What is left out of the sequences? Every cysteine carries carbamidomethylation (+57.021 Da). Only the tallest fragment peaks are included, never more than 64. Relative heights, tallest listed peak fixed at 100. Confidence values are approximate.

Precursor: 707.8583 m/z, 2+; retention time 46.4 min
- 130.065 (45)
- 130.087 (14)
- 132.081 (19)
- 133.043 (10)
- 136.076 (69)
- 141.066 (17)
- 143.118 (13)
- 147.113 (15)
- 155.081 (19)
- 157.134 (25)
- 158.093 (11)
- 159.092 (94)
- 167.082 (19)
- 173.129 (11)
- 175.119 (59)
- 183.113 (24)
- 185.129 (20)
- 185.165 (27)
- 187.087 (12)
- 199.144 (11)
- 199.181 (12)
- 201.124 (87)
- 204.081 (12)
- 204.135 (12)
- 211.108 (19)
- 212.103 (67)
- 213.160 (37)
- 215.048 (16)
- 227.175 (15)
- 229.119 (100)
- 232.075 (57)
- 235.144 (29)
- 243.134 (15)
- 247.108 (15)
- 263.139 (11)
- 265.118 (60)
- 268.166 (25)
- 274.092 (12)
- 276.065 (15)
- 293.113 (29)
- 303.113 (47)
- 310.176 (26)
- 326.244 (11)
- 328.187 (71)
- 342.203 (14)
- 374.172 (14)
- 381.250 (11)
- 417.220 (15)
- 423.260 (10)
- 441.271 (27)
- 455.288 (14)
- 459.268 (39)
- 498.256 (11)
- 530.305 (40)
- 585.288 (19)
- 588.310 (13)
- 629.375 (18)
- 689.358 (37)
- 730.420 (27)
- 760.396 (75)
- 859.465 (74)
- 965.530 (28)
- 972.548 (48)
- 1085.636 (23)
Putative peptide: ACAFPGLISTYSK (confidence 0.90)
Mods: only the fixed ones; Formula: C64H99N15O19S; Monoisotopic mass: 1413.6962 Da; Share of listed intensity explained: 15%; Backbone bonds with an ion: 6 of 12; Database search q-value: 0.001; Protein match: HHIP like 2 (HHIPL2, F6TAH8); Protein positions: 555-567; Protein's organism: Equus caballus
Assigned peaks:
- 130.065 (45) = ?
- 130.087 (14) = y1-NH3
- 132.081 (19) = ?
- 133.043 (10) = imm. C(cam)
- 136.076 (69) = imm. Y
- 141.066 (17) = ?
- 143.118 (13) = ?
- 147.113 (15) = y1
- 155.081 (19) = ?
- 157.134 (25) = ?
- 158.093 (11) = ?
- 159.092 (94) = ?
- 167.082 (19) = ?
- 173.129 (11) = ?
- 175.119 (59) = ?
- 183.113 (24) = ?
- 185.129 (20) = ?
- 185.165 (27) = ?
- 187.087 (12) = ?
- 199.144 (11) = ?
- 199.181 (12) = ?
- 201.124 (87) = ?
- 204.081 (12) = a2
- 204.135 (12) = ?
- 211.108 (19) = ?
- 212.103 (67) = ?
- 213.160 (37) = ?
- 215.048 (16) = ?
- 227.175 (15) = ?
- 229.119 (100) = ?
- 232.075 (57) = b2
- 235.144 (29) = ?
- 243.134 (15) = ?
- 247.108 (15) = ?
- 263.139 (11) = ?
- 265.118 (60) = ?
- 268.166 (25) = ?
- 274.092 (12) = ?
- 276.065 (15) = ?
- 293.113 (29) = ?
- 303.113 (47) = b3
- 310.176 (26) = ?
- 326.244 (11) = ?
- 328.187 (71) = ?
- 342.203 (14) = ?
- 374.172 (14) = ?
- 381.250 (11) = ?
- 417.220 (15) = ?
- 423.260 (10) = ?
- 441.271 (27) = ?
- 455.288 (14) = ?
- 459.268 (39) = ?
- 498.256 (11) = y4
- 530.305 (40) = ?
- 585.288 (19) = y5
- 588.310 (13) = ?
- 629.375 (18) = ?
- 689.358 (37) = ?
- 730.420 (27) = ?
- 760.396 (75) = ?
- 859.465 (74) = ?
- 965.530 (28) = y9
- 972.548 (48) = ?
- 1085.636 (23) = ?
Probable second peptide in the scan: EVVLLVATEGQVR, 2+, precursor 706.91. Ions: y1 (175.119), b2 (229.119), b3 (328.187), b4 (441.271), y4 (459.268), y5 (588.310), y6 (689.358), y7 (760.396), y8 (859.465), y9 (972.548), y10 (1085.636)

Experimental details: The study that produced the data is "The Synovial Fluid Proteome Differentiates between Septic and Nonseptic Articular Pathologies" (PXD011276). Organism: Equus caballus. Proteolysis: trypsin. For these measurements the instrument was Q Exactive.